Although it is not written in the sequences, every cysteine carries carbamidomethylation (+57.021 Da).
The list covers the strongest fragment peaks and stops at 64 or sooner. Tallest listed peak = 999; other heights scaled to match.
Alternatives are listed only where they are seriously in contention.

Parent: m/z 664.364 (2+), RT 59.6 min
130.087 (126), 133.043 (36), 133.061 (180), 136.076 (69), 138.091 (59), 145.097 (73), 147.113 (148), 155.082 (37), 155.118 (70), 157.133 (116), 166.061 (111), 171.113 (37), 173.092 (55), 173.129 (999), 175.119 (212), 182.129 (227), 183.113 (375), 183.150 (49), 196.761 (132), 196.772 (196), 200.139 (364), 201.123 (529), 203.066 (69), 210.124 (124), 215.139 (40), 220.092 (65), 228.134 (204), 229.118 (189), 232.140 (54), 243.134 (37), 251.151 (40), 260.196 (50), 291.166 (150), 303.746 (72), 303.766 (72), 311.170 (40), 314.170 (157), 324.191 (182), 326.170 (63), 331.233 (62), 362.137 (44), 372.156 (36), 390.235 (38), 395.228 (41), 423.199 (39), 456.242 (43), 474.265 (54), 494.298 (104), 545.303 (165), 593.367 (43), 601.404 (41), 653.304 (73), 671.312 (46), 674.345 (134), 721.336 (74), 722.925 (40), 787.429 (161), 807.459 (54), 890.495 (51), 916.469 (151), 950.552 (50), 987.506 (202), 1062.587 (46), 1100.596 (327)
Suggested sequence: QVLAELEALEGR (secure, 99%)
PTMs: none | Molecular formula: C57H98N16O20 | Monoisotopic mass: 1326.7143 Da | Explained intensity: 32% | Backbone bonds with an ion: 9 of 11 | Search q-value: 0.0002 | Neutral mass: 1326.713 Da
What each peak is:
y1	175.119
y2	232.140
y4	474.265
y5	545.303
y6	674.345
y7	787.429
y8	916.469
y9	987.506
y10	1100.596
b2	228.134
b2-H2O	210.124
b3-NH3	324.191
b4-NH3	395.228
a2	200.139
int. LAE	314.170

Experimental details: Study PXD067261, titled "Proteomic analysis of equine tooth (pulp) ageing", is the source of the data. Sampled organism(s): Equus caballus. The sample: material: dental pulp of cheek tooth; extract: guanidine hydrochloride extract. Digestion of the proteins employed trypsin. Acquisition instrument: Q Exactive HF.